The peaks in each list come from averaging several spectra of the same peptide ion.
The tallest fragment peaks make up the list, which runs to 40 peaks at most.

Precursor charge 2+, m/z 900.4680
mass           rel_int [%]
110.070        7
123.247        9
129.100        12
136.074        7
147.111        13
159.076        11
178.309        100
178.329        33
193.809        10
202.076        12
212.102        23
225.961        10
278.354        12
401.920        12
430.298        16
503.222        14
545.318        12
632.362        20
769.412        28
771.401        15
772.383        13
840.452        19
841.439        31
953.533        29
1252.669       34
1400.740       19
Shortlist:
1. ASAGNFADLLAHSDGLIK [very high, 99%]
PTMs: none | Formula: C79H126N22O26 | Calculated mass: 1798.9214 Da | Cleavages seen: 9 of 17 | Residues whose order the peaks leave open: A1-S2, A3-F6, A7-L9, G15-I17
Peaks accounted for:
  147.111 y1
  430.298 y4
  545.318 y5
  632.362 y6
  769.412 y7
  840.452 y8
  953.533 y9
  1252.669 y12
  159.076 b2
  129.100 y1-H2O
  212.102 b3-H2O
  110.070 Imm-H

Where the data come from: The biological source of the sample is Escherichia coli. The peptide ions were fragmented by HCD.